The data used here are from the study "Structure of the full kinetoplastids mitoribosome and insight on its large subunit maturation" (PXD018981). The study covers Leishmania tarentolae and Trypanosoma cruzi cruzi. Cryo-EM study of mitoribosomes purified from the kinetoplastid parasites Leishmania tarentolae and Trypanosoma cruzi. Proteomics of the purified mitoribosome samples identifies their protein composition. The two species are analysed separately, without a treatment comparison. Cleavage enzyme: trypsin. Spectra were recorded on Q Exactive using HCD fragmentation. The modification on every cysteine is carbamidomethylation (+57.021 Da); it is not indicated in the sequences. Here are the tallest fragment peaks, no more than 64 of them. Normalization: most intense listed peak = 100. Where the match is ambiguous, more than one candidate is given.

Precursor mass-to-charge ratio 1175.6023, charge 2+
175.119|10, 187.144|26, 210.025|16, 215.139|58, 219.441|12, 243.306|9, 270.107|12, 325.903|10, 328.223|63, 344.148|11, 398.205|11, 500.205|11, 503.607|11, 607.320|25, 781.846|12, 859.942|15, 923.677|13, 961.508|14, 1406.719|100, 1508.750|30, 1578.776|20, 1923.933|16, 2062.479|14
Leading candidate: TLLVEDTATPFSNPEKTFSPR
Assignment confidence: 90%
Mass error: +2.0 ppm
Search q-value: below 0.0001
Measured neutral mass: 2349.190 Da
Order not fixed by the main ion series: T1-L2, E5-T7, A8-T9, P10-N13, P14-K16, T17-P20
Annotation:
175.119|10 "y1", 187.144|26 "a2", 210.025|16 "?", 215.139|58 "b2", 219.441|12 "?", 243.306|9 "?", 270.107|12 "?", 325.903|10 "?", 328.223|63 "b3", 344.148|11 "internal VED", 398.205|11 "?", 500.205|11 "?", 503.607|11 "?", 607.320|25 "y5", 781.846|12 "?", 859.942|15 "?", 923.677|13 "?", 961.508|14 "y8", 1406.719|100 "y12", 1508.750|30 "?", 1578.776|20 "y14", 1923.933|16 "y17", 2062.479|14 "?"